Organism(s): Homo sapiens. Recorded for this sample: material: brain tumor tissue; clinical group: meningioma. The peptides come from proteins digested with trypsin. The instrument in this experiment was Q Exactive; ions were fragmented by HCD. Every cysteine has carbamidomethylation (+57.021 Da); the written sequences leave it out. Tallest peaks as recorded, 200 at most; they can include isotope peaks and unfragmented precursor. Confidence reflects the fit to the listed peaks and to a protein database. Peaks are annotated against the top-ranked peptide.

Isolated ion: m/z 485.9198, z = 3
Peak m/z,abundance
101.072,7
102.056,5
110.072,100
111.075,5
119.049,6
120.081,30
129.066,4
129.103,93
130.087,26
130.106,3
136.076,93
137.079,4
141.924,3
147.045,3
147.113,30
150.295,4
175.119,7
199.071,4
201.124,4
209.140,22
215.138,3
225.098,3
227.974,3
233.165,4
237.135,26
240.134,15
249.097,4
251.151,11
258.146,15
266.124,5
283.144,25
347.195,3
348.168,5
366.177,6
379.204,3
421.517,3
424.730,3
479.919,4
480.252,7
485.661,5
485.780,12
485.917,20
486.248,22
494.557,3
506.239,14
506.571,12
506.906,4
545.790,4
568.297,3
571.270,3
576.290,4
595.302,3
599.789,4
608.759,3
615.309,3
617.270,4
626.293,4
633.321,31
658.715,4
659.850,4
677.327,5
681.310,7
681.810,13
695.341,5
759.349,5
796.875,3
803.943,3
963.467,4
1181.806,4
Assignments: 101.072 -> imm. Q, 102.056 -> imm. E, 110.072 -> imm. H, 111.075 -> imm. H 13C, 129.103 -> y1-H2O, 130.087 -> y1-NH3, 130.106 -> y1-H2O 13C, 147.113 -> y1, 201.124 -> internal LS, 209.140 -> a2, 237.135 -> b2, 240.134 -> b4²⁺, 258.146 -> y2-NH3, 348.168 -> b6²⁺, 366.177 -> b3, 479.919 -> precursor-H2O³⁺, 480.252 -> precursor-NH3³⁺, 485.917 -> precursor³⁺, 486.248 -> precursor³⁺ 13C, 545.790 -> y10²⁺, 576.290 -> y5, 615.309 -> y6-H2O, 633.321 -> y6, 659.850 -> y12²⁺, 677.327 -> b6-H2O, 695.341 -> b6
Sequence: HVELSEKGEATQK
Match probability: 0.99
Also possible: none in contention
Mods: none
Formula: C61H102N18O23
Calculated monoisotopic mass: 1454.7365 Da
Explained intensity: 58%
Cleavages seen: 8 of 12
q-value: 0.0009
Organism: Homo sapiens
Precursor neutral mass: 1454.738 Da
Order not fixed by the main ion series: S5-E6, E9-Q12